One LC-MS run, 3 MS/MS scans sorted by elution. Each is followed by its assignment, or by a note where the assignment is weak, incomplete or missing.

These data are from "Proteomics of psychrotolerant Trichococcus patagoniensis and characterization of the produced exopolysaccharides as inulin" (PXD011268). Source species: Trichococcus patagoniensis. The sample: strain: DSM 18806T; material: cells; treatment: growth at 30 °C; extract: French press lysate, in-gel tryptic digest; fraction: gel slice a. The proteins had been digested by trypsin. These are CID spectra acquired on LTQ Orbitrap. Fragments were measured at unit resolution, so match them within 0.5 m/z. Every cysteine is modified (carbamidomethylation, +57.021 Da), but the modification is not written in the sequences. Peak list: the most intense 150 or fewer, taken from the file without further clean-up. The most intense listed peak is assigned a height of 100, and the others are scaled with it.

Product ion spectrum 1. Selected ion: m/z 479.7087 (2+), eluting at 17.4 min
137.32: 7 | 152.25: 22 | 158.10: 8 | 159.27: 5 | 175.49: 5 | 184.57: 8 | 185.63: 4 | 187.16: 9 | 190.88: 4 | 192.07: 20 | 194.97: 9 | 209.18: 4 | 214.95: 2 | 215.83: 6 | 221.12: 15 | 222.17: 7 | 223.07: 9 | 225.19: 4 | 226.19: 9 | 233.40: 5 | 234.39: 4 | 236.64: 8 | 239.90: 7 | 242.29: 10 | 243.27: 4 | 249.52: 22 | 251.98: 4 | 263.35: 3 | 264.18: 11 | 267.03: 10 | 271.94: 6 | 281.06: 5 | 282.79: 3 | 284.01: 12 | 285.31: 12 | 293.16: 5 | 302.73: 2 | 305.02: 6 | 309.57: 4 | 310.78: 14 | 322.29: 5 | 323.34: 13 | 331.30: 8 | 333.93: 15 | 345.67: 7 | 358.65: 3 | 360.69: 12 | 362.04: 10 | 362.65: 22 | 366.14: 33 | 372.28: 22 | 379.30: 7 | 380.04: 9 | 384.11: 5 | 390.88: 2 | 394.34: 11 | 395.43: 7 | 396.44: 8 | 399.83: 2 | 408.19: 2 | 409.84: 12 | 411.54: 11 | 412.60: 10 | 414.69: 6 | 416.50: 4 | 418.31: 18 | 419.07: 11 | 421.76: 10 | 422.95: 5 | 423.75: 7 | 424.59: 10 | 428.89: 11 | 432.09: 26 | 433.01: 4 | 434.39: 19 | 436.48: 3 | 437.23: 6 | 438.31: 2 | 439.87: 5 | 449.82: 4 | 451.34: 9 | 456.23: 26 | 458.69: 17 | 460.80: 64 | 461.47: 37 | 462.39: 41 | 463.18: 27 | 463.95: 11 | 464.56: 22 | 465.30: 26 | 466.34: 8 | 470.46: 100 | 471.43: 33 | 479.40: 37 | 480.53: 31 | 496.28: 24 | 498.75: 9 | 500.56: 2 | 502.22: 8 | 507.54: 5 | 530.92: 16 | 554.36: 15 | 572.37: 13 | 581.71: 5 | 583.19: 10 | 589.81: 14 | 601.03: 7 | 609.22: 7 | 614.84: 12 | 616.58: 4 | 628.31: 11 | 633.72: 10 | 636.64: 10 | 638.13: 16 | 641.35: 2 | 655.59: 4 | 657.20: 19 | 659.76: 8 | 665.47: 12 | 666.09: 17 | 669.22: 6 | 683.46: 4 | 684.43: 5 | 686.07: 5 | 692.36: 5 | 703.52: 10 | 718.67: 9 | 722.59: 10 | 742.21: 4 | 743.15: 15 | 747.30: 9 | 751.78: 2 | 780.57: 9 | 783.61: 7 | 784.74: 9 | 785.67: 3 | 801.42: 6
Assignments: no ion series assigned
First choice: unidentified
Precursor neutral mass: 957.403 Da

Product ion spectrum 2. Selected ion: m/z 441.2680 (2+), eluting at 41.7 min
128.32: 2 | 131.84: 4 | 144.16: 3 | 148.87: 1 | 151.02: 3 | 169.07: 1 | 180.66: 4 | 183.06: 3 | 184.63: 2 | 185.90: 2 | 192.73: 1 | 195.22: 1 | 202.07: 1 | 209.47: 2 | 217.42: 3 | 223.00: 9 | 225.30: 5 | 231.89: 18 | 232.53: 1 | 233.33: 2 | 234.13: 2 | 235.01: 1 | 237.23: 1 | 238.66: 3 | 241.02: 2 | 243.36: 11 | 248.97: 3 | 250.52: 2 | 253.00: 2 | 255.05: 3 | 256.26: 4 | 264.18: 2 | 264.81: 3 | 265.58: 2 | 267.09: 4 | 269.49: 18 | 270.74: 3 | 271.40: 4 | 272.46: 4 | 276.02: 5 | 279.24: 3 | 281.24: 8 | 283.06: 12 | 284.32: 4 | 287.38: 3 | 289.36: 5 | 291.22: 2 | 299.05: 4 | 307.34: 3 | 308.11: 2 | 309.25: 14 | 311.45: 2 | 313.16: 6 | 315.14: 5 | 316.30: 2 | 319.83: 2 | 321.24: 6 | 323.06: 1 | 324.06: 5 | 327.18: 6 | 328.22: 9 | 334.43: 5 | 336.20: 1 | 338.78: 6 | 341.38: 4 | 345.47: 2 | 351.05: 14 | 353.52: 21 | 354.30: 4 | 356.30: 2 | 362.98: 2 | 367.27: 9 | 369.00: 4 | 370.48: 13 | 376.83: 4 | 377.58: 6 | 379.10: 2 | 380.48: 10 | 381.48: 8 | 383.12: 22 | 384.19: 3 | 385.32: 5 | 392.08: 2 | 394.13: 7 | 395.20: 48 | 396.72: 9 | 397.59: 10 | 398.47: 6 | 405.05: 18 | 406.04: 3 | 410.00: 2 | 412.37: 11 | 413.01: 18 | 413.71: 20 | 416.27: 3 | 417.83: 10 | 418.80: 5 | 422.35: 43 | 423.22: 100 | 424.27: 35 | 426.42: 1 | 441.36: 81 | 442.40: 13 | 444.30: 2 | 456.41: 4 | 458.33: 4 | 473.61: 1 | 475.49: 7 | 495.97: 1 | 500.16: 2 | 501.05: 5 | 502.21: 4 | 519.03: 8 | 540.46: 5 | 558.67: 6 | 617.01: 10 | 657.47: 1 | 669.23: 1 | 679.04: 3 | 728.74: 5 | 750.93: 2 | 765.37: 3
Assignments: no ion series assigned
First choice: no reliable match
Precursor neutral mass: 880.521 Da

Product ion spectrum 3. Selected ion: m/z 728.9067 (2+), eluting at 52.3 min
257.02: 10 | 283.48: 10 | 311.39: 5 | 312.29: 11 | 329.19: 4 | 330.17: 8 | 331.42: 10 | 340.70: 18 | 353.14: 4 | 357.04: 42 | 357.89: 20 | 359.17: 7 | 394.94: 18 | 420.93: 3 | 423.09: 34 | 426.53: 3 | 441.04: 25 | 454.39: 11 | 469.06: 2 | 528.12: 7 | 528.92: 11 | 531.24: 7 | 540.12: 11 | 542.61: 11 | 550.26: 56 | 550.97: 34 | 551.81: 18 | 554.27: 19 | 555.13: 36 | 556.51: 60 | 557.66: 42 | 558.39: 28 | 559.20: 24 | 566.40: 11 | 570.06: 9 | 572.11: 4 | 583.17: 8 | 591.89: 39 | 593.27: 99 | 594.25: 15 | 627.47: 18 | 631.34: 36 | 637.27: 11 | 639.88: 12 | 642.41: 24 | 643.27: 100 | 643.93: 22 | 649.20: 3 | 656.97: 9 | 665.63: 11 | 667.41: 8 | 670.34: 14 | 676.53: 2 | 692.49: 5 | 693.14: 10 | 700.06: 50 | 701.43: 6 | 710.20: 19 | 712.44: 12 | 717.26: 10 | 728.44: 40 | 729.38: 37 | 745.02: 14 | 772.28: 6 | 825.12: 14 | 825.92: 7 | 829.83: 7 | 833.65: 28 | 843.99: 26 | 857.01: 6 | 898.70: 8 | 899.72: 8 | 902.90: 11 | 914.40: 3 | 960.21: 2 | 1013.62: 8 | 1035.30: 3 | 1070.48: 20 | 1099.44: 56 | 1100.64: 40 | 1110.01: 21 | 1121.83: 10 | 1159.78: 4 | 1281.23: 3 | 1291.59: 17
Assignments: no ion series assigned
First choice: unidentified
Precursor neutral mass: 1455.799 Da